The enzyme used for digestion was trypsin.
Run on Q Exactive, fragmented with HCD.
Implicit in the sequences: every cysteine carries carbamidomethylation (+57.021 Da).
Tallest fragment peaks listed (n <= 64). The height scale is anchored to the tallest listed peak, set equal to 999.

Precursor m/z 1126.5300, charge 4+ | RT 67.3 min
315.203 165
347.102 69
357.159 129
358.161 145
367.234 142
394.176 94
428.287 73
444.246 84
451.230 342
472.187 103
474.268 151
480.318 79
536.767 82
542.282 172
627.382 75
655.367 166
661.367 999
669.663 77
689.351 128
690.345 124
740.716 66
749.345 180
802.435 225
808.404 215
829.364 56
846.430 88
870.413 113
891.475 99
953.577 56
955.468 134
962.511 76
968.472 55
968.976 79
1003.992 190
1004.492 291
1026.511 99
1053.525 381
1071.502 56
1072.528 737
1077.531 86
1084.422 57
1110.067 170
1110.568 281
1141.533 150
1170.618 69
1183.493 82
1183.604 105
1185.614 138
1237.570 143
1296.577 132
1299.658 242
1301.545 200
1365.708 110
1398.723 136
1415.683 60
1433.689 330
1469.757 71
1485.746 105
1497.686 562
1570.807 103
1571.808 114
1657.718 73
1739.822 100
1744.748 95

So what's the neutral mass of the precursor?
Result 4502.091 Da; calc: (m/z − 1.00728) × 4.

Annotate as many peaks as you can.
451.230 y3 | 661.367 y5 | 808.404 y6 | 955.468 y7 | 1026.511 y8 | 1141.533 y9 | 1497.686 y12 | 749.345 y12(2+) | 1657.718 y13 | 829.364 y13(2+) | 1744.748 y14 | 1084.422 b9 | 1183.493 b10 | 1296.577 b11 | 1739.822 b15 | 870.413 b15(2+) | 968.472 b17(2+) | 1003.992 b18(2+) | 669.663 b18(3+) | 1053.525 b19(2+) | 1110.067 b20(2+) | 1183.604 b21(2+) | 891.475 y7-64 | 962.511 y8-64 | 1077.531 y9-64 | 1237.570 y10-64 | 1433.689 y12-64 | 347.102 CDA internal | 357.159 CPV internal | 367.234 PVAV internal | 428.287 VLKS internal | 444.246 LKSD internal | 472.187 PVCD internal | 480.318 PVAVL internal | 627.382 PVAVLF internal | 968.976 b17(2+) M+1 | 1004.492 b18(2+) M+1 | 1110.568 b20(2+) M+1

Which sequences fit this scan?
STM(ox)ENFDKDVLKSDIPVAVLFYTESCPVCDAFM(ox)PIFER
Probability correct: 99%
Not ruled out: n/a

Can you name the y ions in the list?
y3, y5, y6, y7, y8, y9, y12, y13 and y14.